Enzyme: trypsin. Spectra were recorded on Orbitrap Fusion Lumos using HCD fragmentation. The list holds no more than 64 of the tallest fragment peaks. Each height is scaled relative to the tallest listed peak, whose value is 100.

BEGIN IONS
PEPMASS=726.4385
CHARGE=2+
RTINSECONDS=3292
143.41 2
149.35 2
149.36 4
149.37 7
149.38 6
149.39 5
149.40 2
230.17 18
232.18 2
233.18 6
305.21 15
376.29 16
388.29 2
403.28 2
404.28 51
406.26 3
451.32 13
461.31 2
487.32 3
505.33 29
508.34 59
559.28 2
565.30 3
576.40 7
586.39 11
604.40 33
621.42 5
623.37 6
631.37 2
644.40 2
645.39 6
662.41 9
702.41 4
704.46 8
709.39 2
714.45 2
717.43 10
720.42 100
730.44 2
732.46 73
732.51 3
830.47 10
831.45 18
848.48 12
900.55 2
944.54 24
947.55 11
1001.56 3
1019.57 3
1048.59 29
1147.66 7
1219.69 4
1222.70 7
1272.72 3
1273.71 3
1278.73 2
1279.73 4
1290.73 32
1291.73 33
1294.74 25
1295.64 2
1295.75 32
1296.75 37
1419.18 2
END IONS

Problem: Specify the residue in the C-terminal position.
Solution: Residue: lysine (K).

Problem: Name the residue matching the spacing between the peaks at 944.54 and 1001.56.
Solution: Here the gap is 57.02, a match for glycine (G) with its residue mass of 57.02.

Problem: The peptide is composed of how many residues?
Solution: The peptide has 8 residues.

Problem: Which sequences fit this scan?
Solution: [+304.2071]-VTVQPN[+0.9840]GK[+304.2071], probability 99%

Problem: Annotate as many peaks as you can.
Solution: 305.21: intact tag; 376.29: a1; 404.28: b1; 451.32: y1; 487.32: b2-H2O; 505.33: b2; 508.34: y2; 576.40: a3; 586.39: b3-H2O; 604.40: b3; 623.37: y3; 702.41: y4-H2O; 704.46: a4; 714.45: b4-H2O; 717.43: precursor-H2O(2+); 720.42: y4; 732.46: b4; 831.45: y5-NH3; 848.48: y5; 944.54: b6; 947.55: y6; 1001.56: b7; 1048.59: y7

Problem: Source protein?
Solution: ATP-dependent RNA helicase SUPV3L1, mitochondrial (SUPV3L1, Q8IYB8), residues 260 to 267.

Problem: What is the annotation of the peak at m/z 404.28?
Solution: The m/z 404.28 peak is b1, meaning the first residue (V), charge 1+.